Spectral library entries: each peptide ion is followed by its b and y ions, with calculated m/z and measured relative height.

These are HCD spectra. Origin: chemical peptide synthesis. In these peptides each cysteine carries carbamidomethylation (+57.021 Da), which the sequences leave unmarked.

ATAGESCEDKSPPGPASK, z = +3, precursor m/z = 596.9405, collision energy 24
```
147.113 : 1 "y1"
173.092 : 22 "b2"
301.151 : 1 "b4"
327.184 : 5 "y7++"
430.193 : 1 "b5"
434.748 : 1 "y9++"
556.309 : 5 "y6"
636.798 : 2 "y12++"
653.362 : 6 "y7"
680.314 : 10 "y13++"
740.394 : 2 "y8"
744.835 : 5 "y14++"
773.346 : 43 "y15++"
808.865 : 100 "y16++"
859.388 : 6 "y17++"
1136.452 : 1 "b11"
```

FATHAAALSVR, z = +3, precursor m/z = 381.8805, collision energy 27
```
175.119 : 22 "y1"
181.113 : 4 "y3++"
219.113 : 8 "b2"
229.113 : 10 "b4++"
237.655 : 4 "y4++"
264.632 : 12 "b5++"
274.187 : 13 "y2"
300.150 : 6 "b6++"
335.669 : 1 "b7++"
361.219 : 100 "y3"
412.741 : 98 "y8++"
457.219 : 13 "b4"
463.264 : 38 "y9++"
474.303 : 48 "y4"
498.783 : 56 "y10++"
528.257 : 11 "b5"
545.341 : 55 "y5"
599.294 : 17 "b6"
616.378 : 69 "y6"
670.331 : 23 "b7"
687.415 : 90 "y7"
783.415 : 1 "b8"
824.474 : 7 "y8"
```

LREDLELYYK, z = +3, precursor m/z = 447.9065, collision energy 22
```
147.113 : 11 "y1"
200.121 : 1 "b3++"
237.123 : 4 "y3++"
257.635 : 17 "b4++"
270.192 : 4 "b2"
293.665 : 25 "y4++"
310.176 : 31 "y2"
314.177 : 10 "b5++"
358.187 : 2 "y5++"
378.698 : 24 "b6++"
399.235 : 3 "b3"
414.729 : 2 "y6++"
435.240 : 5 "b7++"
473.239 : 70 "y3"
514.262 : 74 "b4"
516.772 : 1 "b8++"
586.324 : 100 "y4"
614.814 : 4 "y9++"
627.346 : 72 "b5"
715.366 : 34 "y5"
756.389 : 52 "b6"
828.450 : 1 "y6"
869.473 : 5 "b7"
1032.536 : 1 "b8"
```

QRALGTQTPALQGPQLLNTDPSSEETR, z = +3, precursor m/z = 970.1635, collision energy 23
```
175.119 : 7 "y1"
276.167 : 12 "y2"
285.167 : 4 "b2"
356.204 : 3 "b3"
403.188 : 5 "y7++"
405.209 : 8 "y3"
469.288 : 9 "b4"
512.780 : 16 "b10++"
534.252 : 6 "y4"
569.322 : 13 "b11++"
621.284 : 4 "y5"
633.352 : 19 "b12++"
661.862 : 21 "b13++"
708.316 : 4 "y6"
710.389 : 6 "b14++"
755.416 : 13 "b7"
774.418 : 38 "b15++"
793.886 : 49 "y14++"
805.369 : 100 "y7"
822.397 : 57 "y15++"
830.960 : 56 "b16++"
856.464 : 50 "b8"
886.427 : 17 "y16++"
887.502 : 52 "b17++"
920.396 : 38 "y8"
944.524 : 21 "b18++"
995.047 : 10 "b19++"
1021.443 : 35 "y9"
1024.553 : 16 "b10"
1027.013 : 32 "y19++"
1052.561 : 29 "b20++"
1077.537 : 7 "y20++"
1135.486 : 81 "y10"
1220.601 : 6 "y23++"
1248.570 : 55 "y11"
1265.696 : 41 "b12"
1322.718 : 24 "b13"
1361.654 : 14 "y12"
1586.766 : 9 "y14"
1643.787 : 18 "y15"
```

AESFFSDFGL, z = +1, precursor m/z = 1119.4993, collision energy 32
```
132.102 : 3 "y1"
189.123 : 11 "y2"
201.087 : 80 "b2"
288.119 : 100 "b3"
336.192 : 34 "y3"
435.187 : 51 "b4"
538.251 : 11 "y5"
582.256 : 25 "b5"
669.288 : 7 "b6"
685.319 : 12 "y6"
784.315 : 25 "b7"
832.388 : 3 "y7"
931.383 : 5 "b8"
```

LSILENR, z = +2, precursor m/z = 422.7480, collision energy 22
```
175.119 : 2 "y1"
201.123 : 44 "b2"
266.148 : 1 "y4++"
289.162 : 10 "y2"
314.207 : 10 "b3"
322.690 : 29 "y5++"
366.206 : 3 "y6++"
418.204 : 45 "y3"
427.292 : 3 "b4"
531.289 : 100 "y4"
556.334 : 1 "b5"
644.373 : 92 "y5"
731.405 : 75 "y6"
```